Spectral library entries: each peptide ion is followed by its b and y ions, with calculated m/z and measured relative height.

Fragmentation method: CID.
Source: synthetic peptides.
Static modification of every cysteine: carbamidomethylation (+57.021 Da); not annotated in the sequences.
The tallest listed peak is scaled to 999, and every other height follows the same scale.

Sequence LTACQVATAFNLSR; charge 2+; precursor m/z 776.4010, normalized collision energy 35
262.15 (56) "y_2"
286.18 (5) "b_3"
375.24 (81) "y_3"
440.24 (14) "y_8(2+)"
446.21 (25) "b_4"
489.28 (252) "y_4"
553.80 (50) "y_10(2+)"
574.27 (81) "b_5"
633.82 (107) "y_11(2+)"
636.35 (441) "y_5"
669.34 (206) "y_12(2+)"
673.33 (302) "b_6"
707.38 (405) "y_6"
744.37 (352) "b_7"
808.43 (494) "y_7"
845.42 (88) "b_8"
879.47 (999) "y_8"
916.46 (142) "b_9"
978.54 (340) "y_9"
1063.52 (98) "b_10"
1106.60 (179) "y_10"
1177.57 (67) "b_11"
1266.63 (41) "y_11"
1290.65 (94) "b_12"
1337.66 (31) "y_12"
1377.68 (46) "b_13"

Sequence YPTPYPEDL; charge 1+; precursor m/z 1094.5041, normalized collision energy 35
362.17 (44) "b_3"
376.17 (11) "y_3"
459.22 (61) "b_4"
473.22 (999) "y_4"
622.29 (367) "b_5"
636.29 (153) "y_5"
719.34 (16) "b_6"
733.34 (946) "y_6"
834.39 (259) "y_7"
848.38 (133) "b_7"
931.44 (89) "y_8"
963.41 (631) "b_8"

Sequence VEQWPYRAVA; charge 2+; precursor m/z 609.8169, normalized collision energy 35
189.12 (14) "y_2"
229.12 (18) "b_2"
260.16 (11) "y_3"
290.17 (2) "y_5(2+)"
338.69 (15) "y_6(2+)"
357.18 (106) "b_3"
416.26 (20) "y_4"
431.73 (2) "y_7(2+)"
480.24 (25) "b_7(2+)"
495.76 (165) "y_8(2+)"
515.76 (218) "b_8(2+)"
543.26 (212) "b_4"
560.28 (19) "y_9(2+)"
565.29 (999) "b_9(2+)"
579.32 (52) "y_5"
640.31 (5) "b_5"
676.38 (347) "y_6"
803.37 (24) "b_6"
862.46 (111) "y_7"
959.47 (31) "b_7"
990.52 (36) "y_8"
1030.51 (78) "b_8"
1119.56 (3) "y_9"
1129.58 (3) "b_9"

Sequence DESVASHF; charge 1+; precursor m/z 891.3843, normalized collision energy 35
303.15 (520) "y_2"
332.11 (14) "b_3"
390.18 (419) "y_3"
431.18 (12) "b_4"
461.21 (360) "y_4"
502.21 (46) "b_5"
560.28 (155) "y_5"
589.25 (64) "b_6"
647.31 (591) "y_6"
726.31 (999) "b_7"
776.36 (540) "y_7"

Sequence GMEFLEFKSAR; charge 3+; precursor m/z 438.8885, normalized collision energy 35
167.10 (1) "y_3(2+)"
175.12 (2) "y_1"
189.07 (125) "b_2"
231.15 (3) "y_4(2+)"
246.16 (3) "y_2"
304.68 (41) "y_5(2+)"
318.11 (40) "b_3"
333.19 (13) "y_3"
369.20 (43) "y_6(2+)"
425.74 (52) "y_7(2+)"
461.28 (1) "y_4"
465.18 (8) "b_4"
491.74 (4) "b_8(2+)"
499.28 (313) "y_8(2+)"
535.25 (3) "b_9(2+)"
563.80 (999) "y_9(2+)"
578.26 (13) "b_5"
608.35 (3) "y_5"
707.31 (7) "b_6"
737.39 (1) "y_6"
850.48 (1) "y_7"
854.38 (1) "b_7"

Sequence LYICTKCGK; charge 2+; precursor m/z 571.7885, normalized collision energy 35
204.13 (28) "y_2"
246.63 (3) "y_4(2+)"
277.15 (502) "b_2"
297.16 (4) "y_5(2+)"
364.16 (210) "y_3"
377.17 (63) "y_6(2+)"
390.21 (106) "b_6(2+)"
390.24 (106) "b_3"
433.71 (999) "y_7(2+)"
492.26 (117) "y_4"
498.74 (15) "b_8(2+)"
515.25 (392) "y_8(2+)"
550.27 (173) "b_4"
593.31 (291) "y_5"
651.32 (29) "b_5"
753.34 (874) "y_6"
779.41 (39) "b_6"
866.42 (911) "y_7"
939.44 (49) "b_7"
996.46 (68) "b_8"
1029.49 (27) "y_8"

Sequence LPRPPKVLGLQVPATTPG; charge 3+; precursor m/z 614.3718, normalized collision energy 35
173.09 (9) "y_2"
211.14 (1) "b_2"
274.14 (7) "y_3"
281.18 (1) "b_5(2+)"
345.23 (1) "b_6(2+)"
367.25 (1) "b_3"
375.19 (1) "y_4"
446.22 (1) "y_5"
451.30 (1) "b_8(2+)"
479.81 (3) "b_9(2+)"
536.36 (8) "b_10(2+)"
543.28 (15) "y_6"
640.88 (1) "y_13(2+)"
642.35 (2) "y_7"
649.92 (48) "b_12(2+)"
689.41 (1) "y_14(2+)"
689.45 (1) "b_6"
698.45 (2) "b_13(2+)"
733.96 (19) "b_14(2+)"
770.40 (1) "y_8"
784.49 (57) "b_15(2+)"
788.51 (1) "b_7"
835.01 (999) "b_16(2+)"
864.51 (1) "y_17(2+)"
901.60 (1) "b_8"
940.51 (1) "y_10"
1199.76 (1) "b_11"
1298.83 (1) "b_12"

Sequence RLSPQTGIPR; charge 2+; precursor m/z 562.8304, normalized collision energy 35
175.12 (87) "y_1"
270.19 (46) "b_2"
272.17 (190) "y_5(2+)"
272.17 (190) "y_2"
291.67 (2) "b_5(2+)"
336.20 (4) "y_6(2+)"
357.22 (66) "b_3"
370.71 (4) "b_7(2+)"
384.72 (28) "y_7(2+)"
385.26 (56) "y_3"
427.25 (4) "b_8(2+)"
428.24 (16) "y_8(2+)"
442.28 (78) "y_4"
454.28 (7) "b_4"
475.77 (1) "b_9(2+)"
484.78 (5) "y_9(2+)"
543.32 (84) "y_5"
582.34 (58) "b_5"
671.38 (15) "y_6"
683.38 (53) "b_6"
740.40 (240) "b_7"
768.44 (326) "y_7"
853.49 (999) "b_8"
855.47 (421) "y_8"
950.54 (131) "b_9"
968.55 (490) "y_9"

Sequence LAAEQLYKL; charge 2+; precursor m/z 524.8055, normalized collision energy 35
185.13 (137) "b_2"
256.17 (43) "b_3"
260.20 (274) "y_2"
268.68 (1) "y_4(2+)"
385.21 (90) "b_4"
397.23 (7) "y_6(2+)"
423.26 (206) "y_3"
432.74 (40) "y_7(2+)"
459.26 (500) "b_8(2+)"
468.26 (63) "y_8(2+)"
513.27 (92) "b_5"
536.34 (59) "y_4"
626.35 (200) "b_6"
664.40 (87) "y_5"
789.41 (999) "b_7"
793.45 (114) "y_6"
864.48 (570) "y_7"
917.51 (288) "b_8"
935.52 (78) "y_8"

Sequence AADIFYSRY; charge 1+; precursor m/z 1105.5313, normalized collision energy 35
338.18 (2) "y_2"
371.19 (3) "b_4"
425.21 (5) "y_3"
518.26 (15) "b_5"
588.28 (9) "y_4"
681.32 (11) "b_6"
735.35 (26) "y_5"
768.36 (6) "b_7"
848.43 (999) "y_6"
924.46 (111) "b_8"
963.46 (46) "y_7"
1034.49 (4) "y_8"

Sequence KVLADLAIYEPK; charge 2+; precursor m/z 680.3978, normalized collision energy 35
228.17 (46) "b_2"
244.17 (253) "y_2"
341.25 (54) "b_3"
356.22 (16) "b_7(2+)"
373.21 (51) "y_3"
412.29 (83) "b_4"
417.24 (1) "y_7(2+)"
494.30 (2) "b_9(2+)"
510.27 (38) "y_9(2+)"
527.32 (177) "b_5"
536.27 (202) "y_4"
566.82 (4) "y_10(2+)"
607.34 (3) "b_11(2+)"
640.40 (119) "b_6"
649.36 (172) "y_5"
711.44 (101) "b_7"
720.39 (240) "y_6"
824.52 (168) "b_8"
833.48 (324) "y_7"
948.50 (337) "y_8"
987.59 (161) "b_9"
1019.54 (477) "y_9"
1116.63 (659) "b_10"
1132.62 (999) "y_10"
1213.68 (10) "b_11"
1231.69 (533) "y_11"